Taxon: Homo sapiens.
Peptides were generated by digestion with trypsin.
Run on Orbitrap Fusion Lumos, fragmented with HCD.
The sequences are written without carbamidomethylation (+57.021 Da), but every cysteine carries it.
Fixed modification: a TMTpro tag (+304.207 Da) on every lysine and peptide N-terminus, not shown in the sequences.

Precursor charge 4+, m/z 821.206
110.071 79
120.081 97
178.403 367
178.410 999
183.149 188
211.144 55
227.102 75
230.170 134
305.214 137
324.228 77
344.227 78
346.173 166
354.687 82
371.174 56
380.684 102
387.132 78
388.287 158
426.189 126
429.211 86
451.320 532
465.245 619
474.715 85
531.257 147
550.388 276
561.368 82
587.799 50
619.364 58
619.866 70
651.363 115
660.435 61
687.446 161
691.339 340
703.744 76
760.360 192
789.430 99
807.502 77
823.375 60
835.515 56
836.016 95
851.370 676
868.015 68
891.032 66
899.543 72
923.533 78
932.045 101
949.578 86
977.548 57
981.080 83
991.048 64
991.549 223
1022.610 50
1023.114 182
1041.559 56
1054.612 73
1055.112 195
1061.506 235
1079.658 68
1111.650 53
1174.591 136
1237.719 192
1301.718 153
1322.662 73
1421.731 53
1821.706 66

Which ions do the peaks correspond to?
y1 +K at 451.320, y2 +V at 550.388, y3 +H at 687.446, y3++ at 344.227, y8 at 1301.718, y8++ at 651.363, y11++ +VQK at 981.080, y12++ +F at 1054.612, b1 +C at 465.245, b3 +PE at 691.339, b4 +C at 851.370, b6 +PL at 1061.506, b7 +L at 1174.591, b11++ at 991.048, y8-CH4SO at 1237.719, y8-CH4SO++ at 619.364, y12-CH4SO++ at 1022.610, a4 at 823.375, internal-PLL at 324.228, internal-CPL at 371.174, internal-PEC at 387.132, internal-VQK at 660.435, internal-FVQK at 807.502, H immonium at 110.071, F immonium at 120.081, tag ion at 305.214, y8-CH4SO++ M+1 at 619.866

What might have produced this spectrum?
CPECPLLFVQKPELM[Oxidation]QHVK
Assignment confidence: confident, 99%
Other possibilities: none in contention

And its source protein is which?
Zinc finger protein 592 (ZNF592, Q92610), residues 894 to 912.

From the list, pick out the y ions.
y1, y2, y3, y8, y11 and y12.

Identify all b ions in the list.
b1, b3, b4, b6, b7 and b11.